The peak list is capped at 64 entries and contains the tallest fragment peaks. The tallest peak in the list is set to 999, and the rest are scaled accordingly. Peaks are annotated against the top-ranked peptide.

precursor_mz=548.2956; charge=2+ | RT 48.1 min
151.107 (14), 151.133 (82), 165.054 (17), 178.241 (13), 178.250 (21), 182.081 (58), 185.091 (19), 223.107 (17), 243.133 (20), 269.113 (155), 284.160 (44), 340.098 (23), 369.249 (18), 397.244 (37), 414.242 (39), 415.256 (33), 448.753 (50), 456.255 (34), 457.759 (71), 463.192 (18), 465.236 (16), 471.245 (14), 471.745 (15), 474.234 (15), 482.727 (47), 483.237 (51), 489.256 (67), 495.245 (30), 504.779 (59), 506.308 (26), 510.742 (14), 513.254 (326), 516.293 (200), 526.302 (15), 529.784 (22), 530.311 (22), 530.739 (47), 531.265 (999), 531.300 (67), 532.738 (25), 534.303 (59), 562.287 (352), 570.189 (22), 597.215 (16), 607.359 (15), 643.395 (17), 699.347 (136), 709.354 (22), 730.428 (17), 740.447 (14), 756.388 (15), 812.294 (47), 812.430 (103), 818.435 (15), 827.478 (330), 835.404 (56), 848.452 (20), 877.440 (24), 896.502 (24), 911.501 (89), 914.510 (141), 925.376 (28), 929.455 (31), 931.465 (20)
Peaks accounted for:
mz,ion
182.081,y1
185.091,b2
269.113,y2
284.160,b3
369.249,a4
397.244,b4
414.242,b8^2
448.753,b9-H2O^2
456.255,y8^2
457.759,b9^2
465.236,y4
504.779,y9^2
506.308,a5
516.293,b5-H2O
534.303,b5
562.287,y5
699.347,y6
812.430,y7
827.478,b8
896.502,b9-H2O
911.501,y8
914.510,b9
Top hit: SPVIHPPVSY (0.99)
Mods: none
Mass error: +0.5 ppm
Share of listed intensity explained: 46%
Precursor neutral mass: 1094.577 Da

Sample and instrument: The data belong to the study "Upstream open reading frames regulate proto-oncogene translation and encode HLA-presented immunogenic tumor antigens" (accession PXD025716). The sample under study is from Homo sapiens. Sample details: material: CD34-enriched hematopoietic progenitor cells from mobilized blood; clinical group: benign (no hematological malignancy); extract: HLA class I peptides (W6/32 immunoaffinity); method: nano-LC-MS/MS, Orbitrap Fusion Lumos, CID, positive. Prep note: protease digestion skipped. Fragmentation type: CID.